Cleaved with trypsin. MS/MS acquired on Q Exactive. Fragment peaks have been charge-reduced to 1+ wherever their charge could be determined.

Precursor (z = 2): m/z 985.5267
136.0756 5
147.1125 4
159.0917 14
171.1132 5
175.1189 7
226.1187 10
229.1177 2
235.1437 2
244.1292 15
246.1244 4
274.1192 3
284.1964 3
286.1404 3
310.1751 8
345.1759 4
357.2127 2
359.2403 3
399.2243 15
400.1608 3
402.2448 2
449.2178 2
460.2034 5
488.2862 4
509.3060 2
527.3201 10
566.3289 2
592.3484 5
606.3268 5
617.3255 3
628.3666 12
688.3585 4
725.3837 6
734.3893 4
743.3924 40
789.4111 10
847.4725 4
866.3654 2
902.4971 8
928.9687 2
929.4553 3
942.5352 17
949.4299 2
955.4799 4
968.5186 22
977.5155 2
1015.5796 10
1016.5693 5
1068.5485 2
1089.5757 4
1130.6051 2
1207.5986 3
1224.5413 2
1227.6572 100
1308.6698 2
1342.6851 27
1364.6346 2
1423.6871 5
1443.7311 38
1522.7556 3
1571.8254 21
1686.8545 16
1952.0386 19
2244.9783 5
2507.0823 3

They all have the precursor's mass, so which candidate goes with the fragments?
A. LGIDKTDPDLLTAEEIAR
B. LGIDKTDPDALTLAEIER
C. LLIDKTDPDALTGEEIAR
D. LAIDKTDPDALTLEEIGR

A
Looking at matched b and y ions, we get 22 for A, 17 for B, 5 for C and 2 for D.

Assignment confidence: 99%
Marked peaks:
b2	171.1132
y1	175.1189
internal ID	229.1177
internal DK	244.1292
b3	284.1964
internal GID	286.1404
internal DKT	345.1759
internal IDK	357.2127
y3	359.2403
b4	399.2243
internal DKTD	460.2034
y4	488.2862
b5-18	509.3060
b5	527.3201
y5	617.3255
b6	628.3666
y6	688.3585
b7-18	725.3837
b7	743.3924
y7	789.4111
y8	902.4971
b9	955.4799
y9	1015.5796
b10	1068.5485
y10	1130.6051
y11	1227.6572
y12	1342.6851
y13	1443.7311
y14	1571.8254
y15	1686.8545